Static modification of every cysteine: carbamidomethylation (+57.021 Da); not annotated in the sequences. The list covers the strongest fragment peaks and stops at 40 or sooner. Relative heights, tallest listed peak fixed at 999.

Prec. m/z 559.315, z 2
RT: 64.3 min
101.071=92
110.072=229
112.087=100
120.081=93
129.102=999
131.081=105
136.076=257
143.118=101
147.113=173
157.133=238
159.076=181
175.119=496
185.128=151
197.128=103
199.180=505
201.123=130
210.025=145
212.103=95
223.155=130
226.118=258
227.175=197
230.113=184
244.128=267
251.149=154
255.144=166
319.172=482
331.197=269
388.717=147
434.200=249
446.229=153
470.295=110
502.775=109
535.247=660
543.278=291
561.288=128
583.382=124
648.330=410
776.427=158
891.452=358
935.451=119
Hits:
  LLDKITN[Deamidated]GSR (confidence 99%)
Mods: deamidation on N7 | Formula: C47H84N14O17 | Cleavages seen: 8 of 9 | Source protein: RNA 3'-terminal phosphate cyclase-like protein (RCL1, Q9Y2P8) | Precursor neutral mass: 1116.615 Da | Order not shown by the fragments: G8-S9
Annotated peaks: 112.087 -> imm R-NH3; 175.119 -> y1+; 199.180 -> a2+; 227.175 -> b2+; 244.128 -> internal DK; 319.172 -> y3+; 388.717 -> y7++; 434.200 -> y4+; 446.229 -> y8++; 470.295 -> b4+; 502.775 -> y9++; 535.247 -> y5+; 583.382 -> b5+; 648.330 -> y6+; 776.427 -> y7+; 891.452 -> y8+

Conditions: Taxon: Homo sapiens. enzyme=trypsin. Peptides were fragmented with HCD.